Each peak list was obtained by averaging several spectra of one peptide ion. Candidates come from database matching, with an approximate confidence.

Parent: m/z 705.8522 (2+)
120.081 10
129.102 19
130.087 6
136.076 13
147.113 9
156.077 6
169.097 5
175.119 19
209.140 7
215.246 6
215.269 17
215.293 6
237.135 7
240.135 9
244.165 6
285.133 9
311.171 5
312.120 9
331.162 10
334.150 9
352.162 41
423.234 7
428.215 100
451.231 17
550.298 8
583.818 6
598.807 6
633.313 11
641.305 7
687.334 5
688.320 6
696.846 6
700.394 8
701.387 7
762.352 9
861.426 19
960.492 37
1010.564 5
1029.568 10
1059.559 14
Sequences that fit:
#1 DEHGAVTIGNIER: 90%
Modified residues: none | Formula: C58H95N19O22 | Monoisotopic mass: 1409.6899 Da | Bonds covered: 4 of 12 | Protein match: Putative oxidoreductase AegA (aegA, P37127) | Position in protein: 293-305 | Species: Escherichia coli
Fragment ions: 175.119 -> y_1 +R, 701.387 -> y_6, 1029.568 -> y_10, 583.818 -> y_11(2+) +H, 696.846 -> prec-H2O(2+)

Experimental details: The biological material was derived from Escherichia coli. Note that fragmentation was by HCD.